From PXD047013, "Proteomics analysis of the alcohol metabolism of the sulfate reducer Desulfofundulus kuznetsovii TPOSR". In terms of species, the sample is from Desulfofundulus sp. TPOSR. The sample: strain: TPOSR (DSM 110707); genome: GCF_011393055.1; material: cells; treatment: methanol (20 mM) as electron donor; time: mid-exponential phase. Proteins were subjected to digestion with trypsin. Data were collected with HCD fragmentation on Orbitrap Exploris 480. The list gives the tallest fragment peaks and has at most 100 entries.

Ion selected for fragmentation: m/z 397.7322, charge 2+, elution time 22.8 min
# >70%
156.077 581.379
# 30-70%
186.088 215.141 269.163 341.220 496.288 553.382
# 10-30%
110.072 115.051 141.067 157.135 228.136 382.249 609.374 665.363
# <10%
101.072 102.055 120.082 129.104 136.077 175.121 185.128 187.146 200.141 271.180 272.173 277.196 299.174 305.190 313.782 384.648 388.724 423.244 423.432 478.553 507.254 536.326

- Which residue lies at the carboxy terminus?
  It is histidine (H).

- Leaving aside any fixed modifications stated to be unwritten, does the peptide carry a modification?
  No, none.

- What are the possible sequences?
  1. GGALNLIH 0.99

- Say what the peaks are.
  y1 at 156.08; y2 at 269.16; y3 at 382.25; y4 at 496.29; y5 at 609.37; y5(2+) at 305.19; b2 at 115.05; b3 at 186.09; b4 at 299.17; a4 at 271.18; prec-H2O(2+) at 388.72; internal-LNL at 341.22; immonium H at 110.07

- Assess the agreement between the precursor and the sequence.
  Expected m/z 397.7296; deviation +6.5 ppm.